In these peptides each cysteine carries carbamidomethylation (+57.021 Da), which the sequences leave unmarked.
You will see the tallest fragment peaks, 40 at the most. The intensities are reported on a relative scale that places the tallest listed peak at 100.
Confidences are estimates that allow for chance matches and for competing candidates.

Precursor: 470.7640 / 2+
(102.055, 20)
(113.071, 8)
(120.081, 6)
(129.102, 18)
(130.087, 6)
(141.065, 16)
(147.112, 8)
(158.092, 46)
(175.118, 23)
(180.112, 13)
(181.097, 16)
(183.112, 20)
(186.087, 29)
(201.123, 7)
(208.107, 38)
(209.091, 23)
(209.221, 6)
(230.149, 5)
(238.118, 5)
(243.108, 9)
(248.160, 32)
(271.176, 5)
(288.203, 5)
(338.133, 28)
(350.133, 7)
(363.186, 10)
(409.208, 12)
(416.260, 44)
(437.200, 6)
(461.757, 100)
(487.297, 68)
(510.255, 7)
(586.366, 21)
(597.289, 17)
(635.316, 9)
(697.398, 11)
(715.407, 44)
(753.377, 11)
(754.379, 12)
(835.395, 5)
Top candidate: QPEVAGALR (99%)
Chemical formula: C40H69N13O13
Monoisotopic mass: 939.5138 Da
Backbone bonds with an ion: 6 of 8
Precursor neutral mass: 939.513 Da
Residues whose order the peaks leave open: Q1-P2, G6-A7
Peak assignments:
175.118: y1
288.203: y2
416.260: y4
487.297: y5
586.366: y6
715.407: y7
158.092: y1-NH3
271.176: y2-NH3
697.398: y7-H2O
208.107: b2-H2O
209.091: b2-NH3
338.133: b3-NH3
437.200: b4-NH3
635.316: b7-H2O
461.757: p-H2O++
102.055: imm E

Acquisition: Sample conditions: organism: Homo sapiens; material: dental calculus; extract: EDTA demineralization, FASP tryptic digest. The proteins underwent trypsin digestion. MS/MS acquired on Q Exactive HF.